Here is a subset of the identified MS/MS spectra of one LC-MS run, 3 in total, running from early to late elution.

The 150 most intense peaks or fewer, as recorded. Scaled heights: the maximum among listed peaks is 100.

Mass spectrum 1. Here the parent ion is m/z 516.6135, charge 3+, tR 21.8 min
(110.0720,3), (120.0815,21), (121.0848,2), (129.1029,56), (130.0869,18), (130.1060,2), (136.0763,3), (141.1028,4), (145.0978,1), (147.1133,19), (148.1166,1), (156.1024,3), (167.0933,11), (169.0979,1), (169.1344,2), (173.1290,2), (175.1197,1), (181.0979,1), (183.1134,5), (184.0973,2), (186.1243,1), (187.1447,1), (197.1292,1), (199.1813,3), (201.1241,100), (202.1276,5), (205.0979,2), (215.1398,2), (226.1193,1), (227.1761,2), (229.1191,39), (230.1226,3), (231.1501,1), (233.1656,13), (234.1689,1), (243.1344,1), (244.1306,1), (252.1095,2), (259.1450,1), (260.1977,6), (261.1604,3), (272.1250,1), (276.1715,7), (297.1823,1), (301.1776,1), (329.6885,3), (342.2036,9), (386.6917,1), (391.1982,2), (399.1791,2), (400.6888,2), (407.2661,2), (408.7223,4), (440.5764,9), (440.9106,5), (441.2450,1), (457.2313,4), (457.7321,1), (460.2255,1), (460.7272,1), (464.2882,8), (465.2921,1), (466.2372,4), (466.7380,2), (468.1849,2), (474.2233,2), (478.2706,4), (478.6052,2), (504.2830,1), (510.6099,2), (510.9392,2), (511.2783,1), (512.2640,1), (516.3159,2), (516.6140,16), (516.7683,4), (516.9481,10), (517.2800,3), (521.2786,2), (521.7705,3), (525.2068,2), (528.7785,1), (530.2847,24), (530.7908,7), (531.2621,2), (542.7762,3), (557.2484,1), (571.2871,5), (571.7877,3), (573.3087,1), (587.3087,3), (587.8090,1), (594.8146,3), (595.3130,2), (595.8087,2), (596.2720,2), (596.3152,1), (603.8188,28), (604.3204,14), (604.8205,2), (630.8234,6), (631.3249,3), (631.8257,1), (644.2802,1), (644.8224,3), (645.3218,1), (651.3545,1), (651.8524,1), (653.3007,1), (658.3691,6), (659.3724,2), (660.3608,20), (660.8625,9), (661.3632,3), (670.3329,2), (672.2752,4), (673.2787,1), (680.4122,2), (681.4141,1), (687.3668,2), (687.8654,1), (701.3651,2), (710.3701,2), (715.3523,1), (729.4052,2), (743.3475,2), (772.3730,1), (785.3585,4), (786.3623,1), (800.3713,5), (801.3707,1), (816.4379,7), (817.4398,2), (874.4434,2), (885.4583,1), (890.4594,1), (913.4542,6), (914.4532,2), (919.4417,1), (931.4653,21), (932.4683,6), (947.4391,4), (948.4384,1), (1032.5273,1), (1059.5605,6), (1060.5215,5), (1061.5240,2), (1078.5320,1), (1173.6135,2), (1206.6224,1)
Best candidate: DLLFKDSAH(cam)GFLK (90%)
Share of listed intensity explained: 81%; Organism: Homo sapiens
Peaks accounted for: [(110.0720, "imm. H"), (120.0815, "imm. F"), (121.0848, "imm. F 13C"), (129.1029, "y1-H2O"), (130.0869, "y1-NH3"), (130.1060, "y1-H2O 13C"), (147.1133, "y1"), (148.1166, "y1 13C"), (199.1813, "int(LL-CO)"), (201.1241, "a2"), (202.1276, "a2 13C"), (205.0979, "int(GF)"), (227.1761, "int(LL)"), (229.1191, "b2"), (230.1226, "b2 13C"), (233.1656, "int(LF-CO)"), (234.1689, "int(LF-CO) 13C"), (244.1306, "int(KD)"), (252.1095, "int(H(cam)G)"), (260.1977, "y2"), (261.1604, "int(LF)"), (276.1715, "int(FK)"), (329.6885, "y5++"), (342.2036, "b3"), (391.1982, "int(FKD)"), (399.1791, "int(H(cam)GF)"), (407.2661, "y3"), (408.7223, "y7++"), (440.5764, "y11+++"), (440.9106, "y11+++ 13C"), (441.2450, "y11+++ 13C2"), (457.2313, "y8-H2O++"), (457.7321, "y8-H2O++ 13C"), (464.2882, "y4"), (465.2921, "y4 13C"), (466.2372, "y8++"), (466.7380, "y8++ 13C"), (468.1849, "int(DSAH(cam))"), (478.2706, "y12+++"), (478.6052, "y12+++ 13C"), (504.2830, "int(LFKD)"), (510.6099, "p-H2O+++"), (510.9392, "p-NH3+++"), (511.2783, "p-NH3+++ 13C"), (512.2640, "int(H(cam)GFL)"), (516.6140, "p+++"), (516.9481, "p+++ 13C"), (517.2800, "p+++ 13C2"), (521.2786, "y9-H2O++"), (521.7705, "y9-NH3++"), (530.2847, "y9++"), (530.7908, "y9++ 13C"), (542.7762, "b9++"), (571.2871, "b10++"), (571.7877, "b10++ 13C"), (594.8146, "y10-H2O++"), (595.3130, "y10-H2O++ 13C"), (603.8188, "y10++"), (604.3204, "y10++ 13C"), (604.8205, "y10++ 13C2"), (644.8224, "b11++"), (645.3218, "b11++ 13C"), (651.3545, "y11-H2O++"), (651.8524, "y11-H2O++ 13C"), (658.3691, "y5"), (659.3724, "y5 13C"), (660.3608, "y11++"), (660.8625, "y11++ 13C"), (661.3632, "y11++ 13C2"), (701.3651, "b12++"), (729.4052, "y6"), (816.4379, "y7"), (817.4398, "y7 13C"), (890.4594, "b8"), (913.4542, "y8-H2O"), (914.4532, "y8-H2O 13C"), (931.4653, "y8"), (932.4683, "y8 13C"), (1059.5605, "y9"), (1206.6224, "y10")]

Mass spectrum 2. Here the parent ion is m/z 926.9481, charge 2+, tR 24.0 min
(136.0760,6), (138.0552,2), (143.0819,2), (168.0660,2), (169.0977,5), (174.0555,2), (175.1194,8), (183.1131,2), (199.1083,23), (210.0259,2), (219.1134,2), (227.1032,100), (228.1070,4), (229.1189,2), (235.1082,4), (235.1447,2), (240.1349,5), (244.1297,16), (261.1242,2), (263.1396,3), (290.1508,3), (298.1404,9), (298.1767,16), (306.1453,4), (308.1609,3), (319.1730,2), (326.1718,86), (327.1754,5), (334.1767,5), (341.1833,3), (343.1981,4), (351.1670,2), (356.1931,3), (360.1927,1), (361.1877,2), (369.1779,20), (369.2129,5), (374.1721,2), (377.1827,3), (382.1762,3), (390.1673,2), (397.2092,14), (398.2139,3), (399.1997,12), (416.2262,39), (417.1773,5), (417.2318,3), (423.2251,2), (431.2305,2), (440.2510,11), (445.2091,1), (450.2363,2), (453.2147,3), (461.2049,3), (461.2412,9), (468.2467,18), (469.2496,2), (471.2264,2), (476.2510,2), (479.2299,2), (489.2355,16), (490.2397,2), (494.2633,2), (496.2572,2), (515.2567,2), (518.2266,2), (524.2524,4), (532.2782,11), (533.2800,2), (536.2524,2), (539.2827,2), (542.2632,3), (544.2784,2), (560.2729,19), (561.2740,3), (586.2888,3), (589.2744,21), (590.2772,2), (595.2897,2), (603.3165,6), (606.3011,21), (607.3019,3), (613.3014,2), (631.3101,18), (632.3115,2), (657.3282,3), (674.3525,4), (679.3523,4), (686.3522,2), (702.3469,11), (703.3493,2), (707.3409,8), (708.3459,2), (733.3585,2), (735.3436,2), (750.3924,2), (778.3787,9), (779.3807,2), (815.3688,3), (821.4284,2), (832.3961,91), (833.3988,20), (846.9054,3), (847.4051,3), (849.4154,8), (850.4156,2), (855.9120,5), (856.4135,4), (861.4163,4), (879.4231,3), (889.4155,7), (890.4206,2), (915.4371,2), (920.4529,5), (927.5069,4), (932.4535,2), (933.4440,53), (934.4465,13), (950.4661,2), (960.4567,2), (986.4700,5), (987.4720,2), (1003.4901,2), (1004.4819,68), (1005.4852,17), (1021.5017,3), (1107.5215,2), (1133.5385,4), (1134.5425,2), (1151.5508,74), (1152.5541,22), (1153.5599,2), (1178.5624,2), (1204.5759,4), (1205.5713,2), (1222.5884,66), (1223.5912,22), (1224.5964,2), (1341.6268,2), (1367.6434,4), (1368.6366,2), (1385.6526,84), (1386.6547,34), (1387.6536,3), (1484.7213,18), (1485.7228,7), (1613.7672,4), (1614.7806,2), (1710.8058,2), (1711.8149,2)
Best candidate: AAPEVYAFATPEW(kyn)PGSR (90%)
Share of listed intensity explained: 87%
Peaks accounted for: [(136.0760, "imm. Y"), (143.0819, "b2"), (169.0977, "int(AP)"), (175.1194, "y1"), (199.1083, "int(TP)"), (219.1134, "int(AF)"), (227.1032, "int(PE)"), (228.1070, "int(PE) 13C"), (229.1189, "int(EV)"), (235.1082, "int(YA)"), (235.1447, "int(VY-CO)"), (240.1349, "b3"), (263.1396, "int(VY)"), (290.1508, "int(AFA)"), (298.1404, "int(APE)"), (308.1609, "int(PEV-H2O)"), (319.1730, "y3"), (326.1718, "int(PEV)"), (327.1754, "int(PEV) 13C"), (334.1767, "int(VYA)"), (341.1833, "a4"), (351.1670, "b4-H2O"), (369.1779, "b4"), (382.1762, "int(YAF)"), (397.2092, "int(APEV)"), (398.2139, "y4-H2O"), (399.1997, "y4-NH3"), (416.2262, "y4"), (417.1773, "int(PEW(kyn))"), (417.2318, "y4 13C"), (440.2510, "a5"), (450.2363, "b5-H2O"), (453.2147, "int(YAFA)"), (468.2467, "b5"), (469.2496, "b5 13C"), (489.2355, "int(PEVY)"), (490.2397, "int(PEVY) 13C"), (518.2266, "int(TPEW(kyn))"), (560.2729, "int(PEVYA)"), (561.2740, "int(PEVYA) 13C"), (589.2744, "y5-NH3"), (590.2772, "y5-NH3 13C"), (603.3165, "a6"), (606.3011, "y5"), (607.3019, "y5 13C"), (613.3014, "b6-H2O"), (631.3101, "b6"), (632.3115, "b6 13C"), (674.3525, "a7"), (702.3469, "b7"), (703.3493, "b7 13C"), (707.3409, "int(PEVYAF)"), (708.3459, "int(PEVYAF) 13C"), (735.3436, "y6"), (815.3688, "y7-NH3"), (832.3961, "y7"), (833.3988, "y7 13C"), (846.9054, "y15-H2O++"), (847.4051, "y15-H2O++ 13C"), (849.4154, "b8"), (850.4156, "b8 13C"), (855.9120, "y15++"), (856.4135, "y15++ 13C"), (915.4371, "y8-H2O"), (920.4529, "b9"), (933.4440, "y8"), (934.4465, "y8 13C"), (986.4700, "y9-H2O"), (987.4720, "y9-H2O 13C"), (1003.4901, "b10-H2O"), (1004.4819, "y9"), (1005.4852, "y9 13C"), (1021.5017, "b10"), (1133.5385, "y10-H2O"), (1134.5425, "y10-H2O 13C"), (1151.5508, "y10"), (1152.5541, "y10 13C"), (1153.5599, "y10 13C2"), (1204.5759, "y11-H2O"), (1205.5713, "y11-H2O 13C"), (1222.5884, "y11"), (1223.5912, "y11 13C"), (1224.5964, "y11 13C2"), (1367.6434, "y12-H2O"), (1368.6366, "y12-H2O 13C"), (1385.6526, "y12"), (1386.6547, "y12 13C"), (1387.6536, "y12 13C2"), (1484.7213, "y13"), (1485.7228, "y13 13C"), (1613.7672, "y14"), (1614.7806, "y14 13C"), (1710.8058, "y15"), (1711.8149, "y15 13C")]

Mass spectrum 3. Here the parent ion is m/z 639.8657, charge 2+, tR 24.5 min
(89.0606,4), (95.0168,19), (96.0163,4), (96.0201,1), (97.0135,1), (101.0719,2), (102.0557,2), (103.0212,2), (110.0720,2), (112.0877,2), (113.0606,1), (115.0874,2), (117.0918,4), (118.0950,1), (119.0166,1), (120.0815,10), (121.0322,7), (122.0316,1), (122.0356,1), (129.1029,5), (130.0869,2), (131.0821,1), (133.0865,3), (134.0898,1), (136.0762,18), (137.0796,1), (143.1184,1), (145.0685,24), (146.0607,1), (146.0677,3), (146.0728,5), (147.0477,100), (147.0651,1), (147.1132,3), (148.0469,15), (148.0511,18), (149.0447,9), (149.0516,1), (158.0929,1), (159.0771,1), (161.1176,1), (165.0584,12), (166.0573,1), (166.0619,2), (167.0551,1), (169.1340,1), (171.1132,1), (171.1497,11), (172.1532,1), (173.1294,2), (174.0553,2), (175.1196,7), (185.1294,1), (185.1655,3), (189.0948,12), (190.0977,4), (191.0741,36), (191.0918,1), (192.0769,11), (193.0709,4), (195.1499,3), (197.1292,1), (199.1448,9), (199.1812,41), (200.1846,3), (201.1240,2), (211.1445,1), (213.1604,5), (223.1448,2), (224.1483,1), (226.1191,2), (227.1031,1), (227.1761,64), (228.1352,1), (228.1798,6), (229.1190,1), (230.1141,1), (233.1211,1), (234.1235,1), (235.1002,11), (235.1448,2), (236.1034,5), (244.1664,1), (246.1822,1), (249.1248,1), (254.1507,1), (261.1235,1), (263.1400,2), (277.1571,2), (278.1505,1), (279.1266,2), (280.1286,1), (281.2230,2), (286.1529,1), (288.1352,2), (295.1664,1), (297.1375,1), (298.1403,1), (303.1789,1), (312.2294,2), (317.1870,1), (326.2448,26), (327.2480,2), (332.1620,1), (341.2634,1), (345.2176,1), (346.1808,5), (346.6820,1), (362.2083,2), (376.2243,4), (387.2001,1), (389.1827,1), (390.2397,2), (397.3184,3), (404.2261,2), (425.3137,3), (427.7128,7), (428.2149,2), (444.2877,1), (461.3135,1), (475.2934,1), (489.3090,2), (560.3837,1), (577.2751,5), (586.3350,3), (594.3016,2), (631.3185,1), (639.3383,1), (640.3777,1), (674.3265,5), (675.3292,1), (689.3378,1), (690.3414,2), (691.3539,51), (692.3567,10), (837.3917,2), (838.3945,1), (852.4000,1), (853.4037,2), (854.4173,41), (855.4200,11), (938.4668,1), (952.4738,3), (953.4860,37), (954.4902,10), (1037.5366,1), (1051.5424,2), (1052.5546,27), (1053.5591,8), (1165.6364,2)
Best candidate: LLVVYPW(kyn)TQR (90%)
Share of listed intensity explained: 51%
Peaks accounted for: [(101.0719, "imm. Q"), (112.0877, "imm. R-NH3"), (136.0762, "imm. Y"), (137.0796, "imm. Y 13C"), (158.0929, "y1-NH3"), (171.1497, "int(VV-CO)"), (172.1532, "int(VV-CO) 13C"), (175.1196, "y1"), (185.1655, "int(LV-CO)"), (199.1448, "int(VV)"), (199.1812, "a2"), (200.1846, "a2 13C"), (213.1604, "int(LV)"), (227.1761, "b2"), (228.1798, "b2 13C"), (230.1141, "int(TQ)"), (235.1448, "int(VY-CO)"), (261.1235, "int(YP)"), (263.1400, "int(VY)"), (286.1529, "y2-NH3"), (288.1352, "int(PW(kyn))"), (303.1789, "y2"), (312.2294, "int(LVV)"), (326.2448, "b3"), (327.2480, "b3 13C"), (346.1808, "y5++"), (346.6820, "y5++ 13C"), (362.2083, "int(VVY)"), (387.2001, "y3-NH3"), (389.1827, "int(PW(kyn)T)"), (397.3184, "a4"), (404.2261, "y3"), (425.3137, "b4"), (427.7128, "y6++"), (428.2149, "y6++ 13C"), (475.2934, "int(LVVY)"), (577.2751, "y4-NH3"), (594.3016, "y4"), (674.3265, "y5-NH3"), (675.3292, "y5-NH3 13C"), (691.3539, "y5"), (692.3567, "y5 13C"), (837.3917, "y6-NH3"), (838.3945, "y6-NH3 13C"), (854.4173, "y6"), (855.4200, "y6 13C"), (953.4860, "y7"), (954.4902, "y7 13C"), (1052.5546, "y8"), (1053.5591, "y8 13C"), (1165.6364, "y9")]

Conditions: This one is from Homo sapiens. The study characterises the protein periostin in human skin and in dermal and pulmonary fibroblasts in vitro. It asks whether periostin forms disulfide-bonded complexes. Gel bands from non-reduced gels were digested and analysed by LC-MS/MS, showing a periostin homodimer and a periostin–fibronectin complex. Conditions of this sample: material: pulmonary fibroblasts; fraction: gel band 7; extract: silver-stained gel band, in-gel tryptic digest. Digested with trypsin. MS/MS on Orbitrap Eclipse, fragmentation by HCD.